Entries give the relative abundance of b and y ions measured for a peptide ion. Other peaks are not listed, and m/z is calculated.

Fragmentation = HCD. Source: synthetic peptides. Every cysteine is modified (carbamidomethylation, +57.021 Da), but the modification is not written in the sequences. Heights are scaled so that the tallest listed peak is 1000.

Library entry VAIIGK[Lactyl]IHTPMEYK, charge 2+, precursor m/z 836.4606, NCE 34
147.113[507] y1
171.113[761] b2
284.197[849] b3
310.176[487] y2
439.219[134] y3
570.259[74] y4
638.324[244] y10(2+)
654.419[211] b6
667.312[1000] y5
694.866[260] y11(2+)
751.408[94] y12(2+)
768.360[415] y6
904.561[92] b8
905.419[471] y7
1005.609[125] b9
1018.503[258] y8
1218.619[134] y9
1275.640[759] y10
1362.745[80] b12
1388.724[392] y11

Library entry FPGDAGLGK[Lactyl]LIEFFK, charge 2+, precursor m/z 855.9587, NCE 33
147.113[547] y1
245.128[257] b2
294.181[609] y2
302.150[184] b3
417.177[371] b4
441.250[679] y3
458.232[108] b9(2+)
488.214[111] b5
514.774[35] b10(2+)
545.235[74] b6
570.292[650] y4
658.320[134] b7
683.376[419] y5
715.341[52] b8
782.424[650] y14(2+)
796.460[426] y6
915.457[262] b9
996.576[142] y7
1028.541[369] b10
1053.598[1000] y8
1141.625[74] b11
1166.682[280] y9
1223.703[648] y10
1270.668[238] b12
1294.741[308] y11
1409.767[157] y12
1466.789[481] y13
1563.842[83] y14

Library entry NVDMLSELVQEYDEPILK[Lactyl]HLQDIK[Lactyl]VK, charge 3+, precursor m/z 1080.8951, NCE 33
147.113[86] y1
214.119[601] b2
246.181[128] y2
329.146[1000] b3
446.297[292] y3
460.186[295] b4
526.809[24] y8(2+)
559.381[258] y4
573.270[152] b5
626.867[30] y9(2+)
660.302[52] b6
674.408[114] y5
683.409[40] y10(2+)
788.477[204] y12(2+)
789.345[62] b7
802.467[166] y6
852.998[58] y13(2+)
902.429[90] b8
910.512[55] y14(2+)
915.551[241] y7
992.044[101] y15(2+)
1001.497[34] b9
1052.610[482] y8
1056.565[100] y16(2+)
1120.594[90] y17(2+)
1170.128[128] y18(2+)
1226.670[74] y19(2+)
1252.726[262] y9
1258.598[16] b11
1291.192[24] y20(2+)
1334.708[94] y21(2+)
1365.810[209] y10
1391.250[27] y22(2+)
1421.662[12] b12
1456.770[12] y23(2+)
1478.894[38] y11
1514.283[19] y24(2+)
1575.947[348] y12
1704.990[73] y13
1820.016[72] y14
1983.080[42] y15

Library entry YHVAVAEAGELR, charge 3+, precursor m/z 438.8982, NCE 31
175.119[373] y1
236.121[21] b4(2+)
237.637[18] y4(2+)
273.156[135] y5(2+)
285.655[11] b5(2+)
288.203[569] y2
301.130[347] b2
321.174[49] b6(2+)
385.695[7] b7(2+)
400.198[302] b3
417.246[183] y3
449.725[6] b9(2+)
458.248[5] y9(2+)
471.235[321] b4
474.267[1000] y4
545.304[769] y5
570.303[455] b5
576.312[59] y11(2+)
641.341[369] b6
674.347[208] y6
745.384[27] y7
770.383[175] b7
841.420[9] b8
898.442[4] b9
915.489[8] y9
1027.484[6] b10

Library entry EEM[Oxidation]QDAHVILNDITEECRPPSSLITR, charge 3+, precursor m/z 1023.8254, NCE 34
175.119[1000] y1
259.092[260] b2
857.309[413] b7
870.504[896] y8
956.378[233] b8
1001.007[173] y17(2+)
1069.462[198] b9

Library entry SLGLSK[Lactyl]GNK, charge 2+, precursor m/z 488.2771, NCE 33
147.113[50] y1
201.123[235] b2
258.145[179] b3
261.156[50] y2
303.166[8] y5(2+)
318.177[157] y3
359.708[5] y6(2+)
371.229[16] b4
388.219[5] y7(2+)
444.761[7] y8(2+)
458.261[25] b5
518.293[99] y4
605.325[353] y5
718.409[94] y6
775.431[1000] y7
888.515[14] y8

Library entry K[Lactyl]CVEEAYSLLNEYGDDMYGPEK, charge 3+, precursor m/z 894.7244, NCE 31
147.113[836] y1
187.108[203] y3(2+)
297.150[67] y5(2+)
361.154[50] b2
373.208[454] y3
420.184[58] y7(2+)
430.230[1000] y4
593.293[646] y5
690.329[146] b11(2+)
724.333[389] y6
754.851[73] b12(2+)
839.360[323] y7
982.933[31] y17(2+)
1011.409[663] y9
1174.472[463] y10
1204.009[522] b20(2+)
1265.608[145] b10
1303.515[134] y11
1417.558[227] y12
1530.642[46] y13
1730.758[67] y15

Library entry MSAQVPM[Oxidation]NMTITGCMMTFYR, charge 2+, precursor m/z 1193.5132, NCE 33
175.119[450] y1
219.080[341] b2
290.117[201] b3
338.182[1000] y2
418.175[732] b4
485.251[137] y3
517.244[197] b5
586.298[227] y4
717.339[86] y5
848.379[112] y6
1065.431[63] y8